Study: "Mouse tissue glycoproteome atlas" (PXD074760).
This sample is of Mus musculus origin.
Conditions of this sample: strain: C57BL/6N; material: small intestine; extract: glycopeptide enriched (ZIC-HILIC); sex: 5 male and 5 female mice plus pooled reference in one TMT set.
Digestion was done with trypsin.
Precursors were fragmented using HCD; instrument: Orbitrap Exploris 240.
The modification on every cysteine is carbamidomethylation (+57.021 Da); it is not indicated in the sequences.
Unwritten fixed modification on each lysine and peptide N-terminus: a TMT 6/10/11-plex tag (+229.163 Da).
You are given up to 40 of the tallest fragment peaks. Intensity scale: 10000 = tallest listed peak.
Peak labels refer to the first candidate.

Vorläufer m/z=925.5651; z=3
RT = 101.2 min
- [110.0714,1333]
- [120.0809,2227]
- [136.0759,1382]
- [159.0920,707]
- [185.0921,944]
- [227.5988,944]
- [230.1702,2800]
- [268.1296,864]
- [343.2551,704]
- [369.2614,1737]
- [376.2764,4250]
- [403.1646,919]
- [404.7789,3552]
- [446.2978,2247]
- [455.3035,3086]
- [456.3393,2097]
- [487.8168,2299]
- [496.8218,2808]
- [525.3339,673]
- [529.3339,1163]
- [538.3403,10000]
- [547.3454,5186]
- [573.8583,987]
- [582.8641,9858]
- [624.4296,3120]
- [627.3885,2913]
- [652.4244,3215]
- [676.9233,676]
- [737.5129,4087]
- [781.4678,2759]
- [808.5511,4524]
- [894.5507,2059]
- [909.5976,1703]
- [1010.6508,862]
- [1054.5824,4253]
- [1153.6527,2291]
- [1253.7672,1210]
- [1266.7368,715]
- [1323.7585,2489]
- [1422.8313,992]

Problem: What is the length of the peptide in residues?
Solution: It contains 22 residues.

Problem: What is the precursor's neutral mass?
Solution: 2773.673 Da = 3 × (m/z − 1.00728).

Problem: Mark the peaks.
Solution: 136.08 immonium Y; 230.17 whole tag; 343.26 b1; 376.28 y1; 403.16 int(CLE); 456.34 b2; 624.43 b4; 652.42 y3; 737.51 b5; 781.47 y4; 808.55 b6; 894.55 y5; 909.60 b7; 1010.65 b8; 1054.58 y6; 1153.65 y7; 1253.77 b11; 1266.74 y8; 1323.76 y9; 1422.83 y10

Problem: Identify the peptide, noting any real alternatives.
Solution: IIPAIATTTAAVVGLVCLELYK
Confidence: 99%
Could also be: none close

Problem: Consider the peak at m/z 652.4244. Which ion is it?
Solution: m/z 652.4244, ion y3, the last 3 residues (LYK), charge 1+.

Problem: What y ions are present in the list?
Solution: y1, y3, y4, y5, y6, y7, y8, y9 and y10.